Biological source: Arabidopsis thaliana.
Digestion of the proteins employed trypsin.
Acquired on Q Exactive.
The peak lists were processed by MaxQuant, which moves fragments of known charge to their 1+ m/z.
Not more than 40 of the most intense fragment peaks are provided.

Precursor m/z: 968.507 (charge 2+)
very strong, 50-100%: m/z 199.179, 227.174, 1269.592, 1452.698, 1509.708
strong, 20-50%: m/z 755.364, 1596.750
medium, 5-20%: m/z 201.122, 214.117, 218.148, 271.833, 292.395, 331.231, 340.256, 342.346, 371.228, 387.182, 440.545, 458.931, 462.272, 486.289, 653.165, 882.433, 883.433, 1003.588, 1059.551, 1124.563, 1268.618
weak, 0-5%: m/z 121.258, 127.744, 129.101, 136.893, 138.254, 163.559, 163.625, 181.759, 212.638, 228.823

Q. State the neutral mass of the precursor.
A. From (m/z − 1.00728) × 2 we get 1934.999 Da.

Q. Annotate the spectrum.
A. 129.10: y1-H2O, 199.18: a2, 201.12: y2-NH3, 218.15: y2, 227.17: b2, 331.23: y3, 340.26: b3, 371.23: int LLSG, 462.27: y4, 755.36: y14^2, 882.43: y7, 1124.56: y9, 1268.62: y11, 1452.70: y13, 1509.71: y14, 1596.75: y15

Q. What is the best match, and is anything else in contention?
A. ILLSGPSGSEIYQEMLAK (confidence 99%)

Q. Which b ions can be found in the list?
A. b2 and b3.

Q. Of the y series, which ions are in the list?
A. y2, y3, y4, y7, y9, y11, y13, y14 and y15.

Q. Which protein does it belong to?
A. (thale cress) hypothetical protein (AT9943_LOCUS170, A0A7G2DS10), residues 485 to 502; it is shared, with other genes numbering 7.